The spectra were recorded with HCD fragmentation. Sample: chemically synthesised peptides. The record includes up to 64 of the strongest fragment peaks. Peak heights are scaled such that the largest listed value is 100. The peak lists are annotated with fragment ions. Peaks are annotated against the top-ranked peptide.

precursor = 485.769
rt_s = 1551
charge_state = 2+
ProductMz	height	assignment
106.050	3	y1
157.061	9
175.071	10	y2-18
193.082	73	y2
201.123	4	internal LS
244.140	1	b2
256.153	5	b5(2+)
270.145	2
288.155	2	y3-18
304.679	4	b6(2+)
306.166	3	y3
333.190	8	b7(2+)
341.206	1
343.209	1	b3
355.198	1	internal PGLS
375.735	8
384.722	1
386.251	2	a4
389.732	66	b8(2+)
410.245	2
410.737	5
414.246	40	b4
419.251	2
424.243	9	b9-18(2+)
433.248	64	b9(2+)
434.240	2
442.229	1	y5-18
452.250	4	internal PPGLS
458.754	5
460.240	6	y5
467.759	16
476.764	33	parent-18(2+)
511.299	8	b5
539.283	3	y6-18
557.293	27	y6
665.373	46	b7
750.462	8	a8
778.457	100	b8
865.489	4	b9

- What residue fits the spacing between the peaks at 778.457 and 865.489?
  The spacing comes out at 87.032. That corresponds to serine (S), residue mass 87.032.

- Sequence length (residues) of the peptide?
  Residues: 10.

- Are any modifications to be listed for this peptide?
  No, nothing to report.

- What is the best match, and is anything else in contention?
  SRVAPPGLSS (0.99)

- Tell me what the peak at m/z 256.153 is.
  m/z 256.153 is identified as b5(2+), representing the first 5 residues (SRVAP), charge 2+.

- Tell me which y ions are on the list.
  y1, y2, y3, y5 and y6.

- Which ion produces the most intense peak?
  Ion: b8. m/z: 778.457. Corresponds to the first 8 residues (SRVAPPGL), charge 1+.

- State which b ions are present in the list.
  b2, b3, b4, b5, b6, b7, b8 and b9.